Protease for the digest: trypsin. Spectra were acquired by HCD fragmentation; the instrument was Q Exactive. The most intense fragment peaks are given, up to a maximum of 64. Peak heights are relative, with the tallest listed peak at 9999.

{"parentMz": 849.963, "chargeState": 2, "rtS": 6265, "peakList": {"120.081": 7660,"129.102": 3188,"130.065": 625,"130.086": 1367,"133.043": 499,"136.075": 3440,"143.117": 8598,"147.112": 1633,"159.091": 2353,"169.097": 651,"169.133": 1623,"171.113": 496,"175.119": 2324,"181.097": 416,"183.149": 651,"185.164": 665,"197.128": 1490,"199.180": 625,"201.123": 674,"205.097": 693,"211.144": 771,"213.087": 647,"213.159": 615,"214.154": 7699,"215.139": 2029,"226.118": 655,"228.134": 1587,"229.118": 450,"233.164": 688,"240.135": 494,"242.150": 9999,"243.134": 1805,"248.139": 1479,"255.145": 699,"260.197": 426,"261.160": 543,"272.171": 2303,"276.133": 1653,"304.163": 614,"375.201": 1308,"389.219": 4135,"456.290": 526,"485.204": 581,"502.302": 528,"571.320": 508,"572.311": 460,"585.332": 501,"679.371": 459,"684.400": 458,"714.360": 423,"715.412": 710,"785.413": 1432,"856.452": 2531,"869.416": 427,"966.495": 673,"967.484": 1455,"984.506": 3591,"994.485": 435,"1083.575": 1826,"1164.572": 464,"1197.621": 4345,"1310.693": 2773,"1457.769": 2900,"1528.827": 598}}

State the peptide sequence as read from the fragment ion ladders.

Precursor record: m/z 849.963 | charge 2+ | neutral mass 1697.911 Da.

From a start of water plus a proton (19.018), the y ions read from the C-terminal end:
y1 175.119: +156.101 = R
y2 272.171: +97.052 = P
y4 456.290: +184.119 = a mass that would fit A + L/I
y5 585.332: +129.042 = E
y7 785.413: +200.081 = a mass that would fit A + E
y8 856.452: +71.039 = A
y9 984.506: +128.054 = Q
y10 1083.575: +99.069 = V
y11 1197.621: +114.046 = N
y12 1310.693: +113.072 = L/I
y13 1457.769: +147.076 = F
The whole peptide (MH+) lies 241.15 above the last y ion, matching a mass that would fit L/I + Q

Here is the b series, read from the N-terminus and starting from a proton (1.007):
b1 171.113: +170.106 = L/I with the terminal +57.02
b2 242.150: +71.037 = A
b3 389.219: +147.069 = F
b4 502.302: +113.083 = L/I
b6 715.412: +213.110 = a mass that would fit G + R, or N + V

Reading, N- to C-terminus: (+57.02)-LAFLNVQA{200.081}E{184.119}PR (unresolved stretches are given as masses). Any L could be I.

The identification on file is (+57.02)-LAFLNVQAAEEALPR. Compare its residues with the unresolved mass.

- AE: calculated 200.080, observed 200.081
- AL: calculated 184.121, observed 184.119
Total: 1697.910 Da calculated, 1697.911 Da from the precursor.

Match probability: 0.85
Fragment assignments: y1 = 175.12; y2 = 272.17; y4 = 456.29; y5 = 585.33; y7 = 785.41; y8 = 856.45; y9 = 984.51; y10 = 1083.58; y11 = 1197.62; y12 = 1310.69; y13 = 1457.77; b1 = 171.11; b2 = 242.15; b3 = 389.22; b4 = 502.30; b6 = 715.41; y2-NH3 = 255.15; y9-H2O = 966.50; y9-NH3 = 967.48; a1 = 143.12; a2 = 214.15; int(LP-CO) = 183.15; int(LP) = 211.14; int(LN) = 228.13; int(FL-CO) = 233.16; int(FL) = 261.16; int(FLN) = 375.20; immonium F = 120.08